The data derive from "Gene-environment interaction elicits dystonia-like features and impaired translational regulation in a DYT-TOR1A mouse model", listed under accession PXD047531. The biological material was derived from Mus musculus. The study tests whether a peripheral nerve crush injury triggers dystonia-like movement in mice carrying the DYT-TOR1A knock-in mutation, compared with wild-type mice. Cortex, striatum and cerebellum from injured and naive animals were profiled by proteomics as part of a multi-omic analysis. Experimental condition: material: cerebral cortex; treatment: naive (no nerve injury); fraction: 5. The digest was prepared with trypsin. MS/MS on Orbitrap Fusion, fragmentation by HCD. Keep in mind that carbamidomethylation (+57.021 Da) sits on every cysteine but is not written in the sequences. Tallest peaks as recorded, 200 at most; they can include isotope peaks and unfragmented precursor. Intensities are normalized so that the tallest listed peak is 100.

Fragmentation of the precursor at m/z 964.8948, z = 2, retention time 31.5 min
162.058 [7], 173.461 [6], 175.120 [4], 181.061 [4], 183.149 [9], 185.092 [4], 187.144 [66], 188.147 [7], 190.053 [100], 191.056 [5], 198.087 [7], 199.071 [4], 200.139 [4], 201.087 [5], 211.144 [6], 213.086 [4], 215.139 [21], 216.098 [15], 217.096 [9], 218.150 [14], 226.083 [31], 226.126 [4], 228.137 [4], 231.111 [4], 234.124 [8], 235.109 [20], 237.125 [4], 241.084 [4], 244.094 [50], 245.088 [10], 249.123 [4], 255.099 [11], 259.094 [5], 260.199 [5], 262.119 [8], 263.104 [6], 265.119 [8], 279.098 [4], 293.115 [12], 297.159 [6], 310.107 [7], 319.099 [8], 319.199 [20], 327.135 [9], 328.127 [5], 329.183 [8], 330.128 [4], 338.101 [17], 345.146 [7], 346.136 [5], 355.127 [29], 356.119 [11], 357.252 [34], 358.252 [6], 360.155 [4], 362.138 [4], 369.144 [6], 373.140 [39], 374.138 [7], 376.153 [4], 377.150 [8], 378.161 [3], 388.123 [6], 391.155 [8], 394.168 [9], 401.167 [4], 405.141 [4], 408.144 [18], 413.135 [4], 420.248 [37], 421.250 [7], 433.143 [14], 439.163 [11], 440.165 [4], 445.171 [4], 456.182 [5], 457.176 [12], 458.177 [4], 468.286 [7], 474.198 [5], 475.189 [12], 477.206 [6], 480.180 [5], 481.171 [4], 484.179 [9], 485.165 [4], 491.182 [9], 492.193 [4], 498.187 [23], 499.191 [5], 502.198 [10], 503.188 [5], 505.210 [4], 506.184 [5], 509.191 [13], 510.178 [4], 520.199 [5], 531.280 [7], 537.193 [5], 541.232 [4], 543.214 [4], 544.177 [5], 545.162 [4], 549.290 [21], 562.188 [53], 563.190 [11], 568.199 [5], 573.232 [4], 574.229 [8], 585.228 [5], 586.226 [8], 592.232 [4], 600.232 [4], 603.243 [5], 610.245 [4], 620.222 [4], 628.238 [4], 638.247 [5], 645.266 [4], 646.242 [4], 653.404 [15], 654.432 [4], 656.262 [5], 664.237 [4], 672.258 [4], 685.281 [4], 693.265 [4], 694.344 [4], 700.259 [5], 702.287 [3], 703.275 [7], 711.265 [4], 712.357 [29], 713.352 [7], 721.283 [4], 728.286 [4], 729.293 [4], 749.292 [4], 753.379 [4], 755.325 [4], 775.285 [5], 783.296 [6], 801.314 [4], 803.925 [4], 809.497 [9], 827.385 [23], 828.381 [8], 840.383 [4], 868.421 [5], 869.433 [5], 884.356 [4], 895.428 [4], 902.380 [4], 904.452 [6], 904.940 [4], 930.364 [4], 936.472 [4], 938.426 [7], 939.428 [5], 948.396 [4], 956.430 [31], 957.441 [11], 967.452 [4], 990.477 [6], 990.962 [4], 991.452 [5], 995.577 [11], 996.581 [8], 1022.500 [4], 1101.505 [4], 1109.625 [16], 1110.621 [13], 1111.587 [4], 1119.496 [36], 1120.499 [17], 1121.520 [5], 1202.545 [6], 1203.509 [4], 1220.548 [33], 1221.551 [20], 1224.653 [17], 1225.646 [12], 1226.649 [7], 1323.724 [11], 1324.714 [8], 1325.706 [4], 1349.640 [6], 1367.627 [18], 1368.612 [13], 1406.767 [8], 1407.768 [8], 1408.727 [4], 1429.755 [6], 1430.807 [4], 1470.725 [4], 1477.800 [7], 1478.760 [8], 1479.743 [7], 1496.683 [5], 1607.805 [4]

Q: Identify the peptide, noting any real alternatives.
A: [Acetyl]-M[Oxidation]ENEFTYEDYETTAK
Estimated probability: 0.99

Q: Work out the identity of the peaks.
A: y2 +AK at 218.150, y3 +T at 319.199, y4 +T at 420.248, y5 +E at 549.290, y6 +Y at 712.357, y7 +D at 827.385, y8 +E at 956.430, y9 +Y at 1119.496, y10 +T at 1220.548, y11 +F at 1367.627, y12 +E at 1496.683, b1 +[Acetyl]-M[Oxidation] at 190.053, b2 +E at 319.099, b3 +N at 433.143, b4 +E at 562.188, y2-H2O at 200.139, y5-H2O at 531.280, y6-H2O at 694.344, y8-H2O at 938.426, y9-H2O at 1101.505, y10-H2O at 1202.545, y10-NH3 at 1203.509, b2-CH4SO at 255.099, b3-CH4SO at 369.144, b4-CH4SO at 498.187, b4-H2O at 544.177, b4-NH3 at 545.162, a1 at 162.058, a3 at 405.141, int. ENE-H2O at 355.127, int. ENE at 373.140, int. YED at 408.144, int. TYED at 509.191, int. EFTY at 541.232, b1 isotope at 191.056, y4 isotope at 421.250, b4-CH4SO isotope at 499.191, b4 isotope at 563.190, y7 isotope at 828.381, y8-H2O isotope at 939.428, y8 isotope at 957.441, y9 isotope at 1120.499, y10 isotope at 1221.551
Probably mixed in: TLNFNEEGDAEEAM[Oxidation]VDNWRPAQPLK, 3+, precursor 964.11. Ions: b2 at 215.139, y2 at 260.199, b3 at 329.183, y3 at 357.252, y6 at 653.404, y9 at 1109.625, y10 at 1224.653, y11 at 1323.724